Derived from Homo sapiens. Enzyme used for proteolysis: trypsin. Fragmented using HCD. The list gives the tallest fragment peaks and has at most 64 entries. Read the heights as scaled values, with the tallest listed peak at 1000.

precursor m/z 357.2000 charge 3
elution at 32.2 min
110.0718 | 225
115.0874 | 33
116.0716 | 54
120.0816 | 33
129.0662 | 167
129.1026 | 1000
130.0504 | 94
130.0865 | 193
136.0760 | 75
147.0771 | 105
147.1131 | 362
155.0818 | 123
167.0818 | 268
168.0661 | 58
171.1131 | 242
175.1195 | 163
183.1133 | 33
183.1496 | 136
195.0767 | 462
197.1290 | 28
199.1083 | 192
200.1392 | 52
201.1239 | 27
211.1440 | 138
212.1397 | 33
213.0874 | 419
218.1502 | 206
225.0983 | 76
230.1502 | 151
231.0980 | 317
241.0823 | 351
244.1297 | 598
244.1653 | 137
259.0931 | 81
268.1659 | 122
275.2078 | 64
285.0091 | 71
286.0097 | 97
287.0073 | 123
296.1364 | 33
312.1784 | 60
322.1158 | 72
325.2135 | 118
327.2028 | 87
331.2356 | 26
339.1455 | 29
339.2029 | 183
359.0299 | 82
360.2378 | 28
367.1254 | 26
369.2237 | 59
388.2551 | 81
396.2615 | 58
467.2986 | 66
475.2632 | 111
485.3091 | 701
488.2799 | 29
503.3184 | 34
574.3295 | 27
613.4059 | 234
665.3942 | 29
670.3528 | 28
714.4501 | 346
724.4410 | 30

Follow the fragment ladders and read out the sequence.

The precursor, m/z 357.2000 with charge state 3+, has neutral mass 1068.578 Da.

The y series is read from the C-terminus and starts from water plus a proton (19.018):
y1 147.1131: +128.0953 = K
y2 218.1502: +71.0371 = A
y3 331.2356: +113.0854 = L/I
y4 388.2551: +57.0195 = G
y5 485.3091: +97.0540 = P
y6 613.4059: +128.0968 = K
y7 714.4501: +101.0442 = T
What is left from the last y ion to MH+: 355.14 = an unassigned stretch

The steps fix {355.14}TKPGLAK, where a mass stands for residues that they leave open. Leu and Ile weigh the same, so both are written L.

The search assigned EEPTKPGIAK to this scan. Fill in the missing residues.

Gap 355.14 -> EEP (355.138)
Whole peptide: calculated 1068.582 Da, measured 1068.578.

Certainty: strong
Annotation:
mz,ion
147.1131,y1
218.1502,y2
331.2356,y3
388.2551,y4
485.3091,y5
613.4059,y6
714.4501,y7
259.0931,b2
129.1026,y1-H2O
130.0865,y1-NH3
200.1392,y2-H2O
201.1239,y2-NH3
241.0823,b2-H2O
231.0980,a2
268.1659,internal PGI
327.2028,internal PTK
339.2029,internal PGIA
396.2615,internal KPGI